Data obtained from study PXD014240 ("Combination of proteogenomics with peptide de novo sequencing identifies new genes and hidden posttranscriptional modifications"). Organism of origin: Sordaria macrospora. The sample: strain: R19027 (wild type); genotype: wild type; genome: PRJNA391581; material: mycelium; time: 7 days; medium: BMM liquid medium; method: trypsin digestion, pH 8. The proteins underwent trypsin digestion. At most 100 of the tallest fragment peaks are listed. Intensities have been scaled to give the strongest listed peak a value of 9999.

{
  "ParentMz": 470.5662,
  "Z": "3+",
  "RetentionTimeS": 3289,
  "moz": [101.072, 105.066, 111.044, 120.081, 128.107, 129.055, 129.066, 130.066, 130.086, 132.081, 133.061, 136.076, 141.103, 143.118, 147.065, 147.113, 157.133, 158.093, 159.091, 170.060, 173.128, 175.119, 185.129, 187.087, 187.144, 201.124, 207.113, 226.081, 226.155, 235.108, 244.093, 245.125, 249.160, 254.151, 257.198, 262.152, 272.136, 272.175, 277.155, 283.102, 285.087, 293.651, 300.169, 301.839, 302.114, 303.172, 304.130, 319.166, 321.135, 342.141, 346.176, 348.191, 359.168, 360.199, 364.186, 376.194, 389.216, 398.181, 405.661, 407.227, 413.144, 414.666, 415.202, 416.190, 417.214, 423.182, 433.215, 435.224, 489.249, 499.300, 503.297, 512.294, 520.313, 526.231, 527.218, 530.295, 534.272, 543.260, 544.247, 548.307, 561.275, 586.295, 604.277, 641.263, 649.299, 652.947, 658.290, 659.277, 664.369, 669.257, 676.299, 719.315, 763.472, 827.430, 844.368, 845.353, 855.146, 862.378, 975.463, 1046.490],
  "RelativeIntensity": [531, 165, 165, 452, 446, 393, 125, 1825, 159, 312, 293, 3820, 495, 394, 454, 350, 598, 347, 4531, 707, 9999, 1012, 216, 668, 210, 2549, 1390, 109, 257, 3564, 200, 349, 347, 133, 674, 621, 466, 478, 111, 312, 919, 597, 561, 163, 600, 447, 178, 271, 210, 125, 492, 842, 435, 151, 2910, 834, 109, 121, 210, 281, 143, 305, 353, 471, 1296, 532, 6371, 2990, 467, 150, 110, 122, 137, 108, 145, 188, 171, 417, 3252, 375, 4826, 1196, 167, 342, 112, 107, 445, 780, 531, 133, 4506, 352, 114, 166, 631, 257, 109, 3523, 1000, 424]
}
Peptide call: SIYAIWDQGNSR
Reliability: 99%
Not ruled out: nothing close
Modifications: none
Monoisotopic mass: 1408.6735 Da
Bond coverage: 10 of 11
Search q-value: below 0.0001
Source protein: Peptidase A1 domain-containing protein (SMACR_07843, A0A8S8ZLD4)
Residues: 428-439
Taxon: Sordaria macrospora
Measured neutral mass: 1408.677 Da
Peak identities: imm(Q) 101.072 | imm(Y) 136.076 | int. AI-CO 157.133 | y1-NH3+ 158.093 | imm(W) 159.091 | a2+ 173.128 | y1+ 175.119 | int. AI 185.129 | b2+ 201.124 | int. YA-CO 207.113 | int. YA 235.108 | int. DQ 244.093 | y2-NH3+ 245.125 | int. IY-CO 249.160 | y2+ 262.152 | y5-H2O++ 272.136 | int. IW-CO 272.175 | int. IY 277.155 | int. IW 300.169 | int. WD 302.114 | b3-H2O+ 346.176 | int. IYA 348.191 | y3-NH3+ 359.168 | b3+ 364.186 | y3+ 376.194 | a4+ 407.227 | y4-H2O+ 415.202 | y4-NH3+ 416.190 | b4-H2O+ 417.214 | y7-NH3++ 423.182 | y4+ 433.215 | b4+ 435.224 | a5+ 520.313 | b5-H2O+ 530.295 | int. YAIW 534.272 | y5-H2O+ 543.260 | y5-NH3+ 544.247 | b5+ 548.307 | y5+ 561.275 | y6-H2O+ 658.290 | y6-NH3+ 659.277 | y6+ 676.299 | y7-H2O+ 844.368 | y7-NH3+ 845.353 | y7+ 862.378 | y8+ 975.463 | y9+ 1046.490